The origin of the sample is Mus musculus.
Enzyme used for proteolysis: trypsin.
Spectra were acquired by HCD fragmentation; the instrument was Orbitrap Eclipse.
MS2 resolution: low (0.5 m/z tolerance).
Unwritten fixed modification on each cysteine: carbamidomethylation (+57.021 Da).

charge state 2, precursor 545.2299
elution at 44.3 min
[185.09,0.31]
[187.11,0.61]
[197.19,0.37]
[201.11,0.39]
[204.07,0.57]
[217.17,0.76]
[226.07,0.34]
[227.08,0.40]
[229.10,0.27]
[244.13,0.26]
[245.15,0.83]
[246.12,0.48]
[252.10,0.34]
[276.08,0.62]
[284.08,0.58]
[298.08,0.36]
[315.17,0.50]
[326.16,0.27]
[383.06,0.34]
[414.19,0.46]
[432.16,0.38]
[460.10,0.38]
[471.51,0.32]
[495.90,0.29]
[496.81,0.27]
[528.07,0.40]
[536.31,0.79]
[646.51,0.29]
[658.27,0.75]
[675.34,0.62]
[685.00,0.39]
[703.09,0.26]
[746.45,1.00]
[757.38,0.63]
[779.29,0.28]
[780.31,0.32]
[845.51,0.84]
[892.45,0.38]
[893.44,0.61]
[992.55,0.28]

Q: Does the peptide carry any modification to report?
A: No modification to report.

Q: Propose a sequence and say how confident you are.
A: {"DCVGPEVENA": "very high"}

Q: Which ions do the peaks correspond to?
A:
- 204.07: y2
- 276.08: b2
- 414.19: b4-H2O
- 432.16: b4 or y4
- 536.31: parent-H2O++
- 658.27: y6
- 757.38: b7

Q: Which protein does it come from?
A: Phosphoglycerate kinase 1 (Pgk1, P09411), residues 98 to 107.

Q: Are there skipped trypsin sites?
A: No site was missed.

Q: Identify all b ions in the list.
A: b2 and b7.